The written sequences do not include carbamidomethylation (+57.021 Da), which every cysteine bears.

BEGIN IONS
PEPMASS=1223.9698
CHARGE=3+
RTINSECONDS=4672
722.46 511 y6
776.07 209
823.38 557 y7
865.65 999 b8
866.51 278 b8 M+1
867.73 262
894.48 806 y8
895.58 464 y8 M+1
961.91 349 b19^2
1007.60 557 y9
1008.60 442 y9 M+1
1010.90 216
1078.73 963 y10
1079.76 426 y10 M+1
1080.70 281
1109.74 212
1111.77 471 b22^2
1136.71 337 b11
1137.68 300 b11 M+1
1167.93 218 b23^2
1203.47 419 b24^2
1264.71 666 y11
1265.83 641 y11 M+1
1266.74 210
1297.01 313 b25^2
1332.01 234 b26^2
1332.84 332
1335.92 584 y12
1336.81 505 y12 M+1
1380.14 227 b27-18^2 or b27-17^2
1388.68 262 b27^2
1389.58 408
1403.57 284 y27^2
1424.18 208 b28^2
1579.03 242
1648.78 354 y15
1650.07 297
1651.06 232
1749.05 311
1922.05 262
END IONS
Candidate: NARPIVVDATVYHN(deam)AGAGDVAELAWAIATGVEYVR
ID confidence: 30%
Lower-ranked matches: N(deam)ARPIVVDATVYHNAGAGDVAELAWAIATGVEYVR (confidence 30%); another sequence or form (confidence 40%)
The peaks do not settle the modification site.
Neutral mass: 3668.888 Da

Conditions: The sample under study is from Cutibacterium granulosum DSM 20700. Digested with trypsin. MS2 spectra: CID, acquired on Orbitrap Fusion Lumos. Fragments were measured at unit resolution, so match them within 0.5 m/z.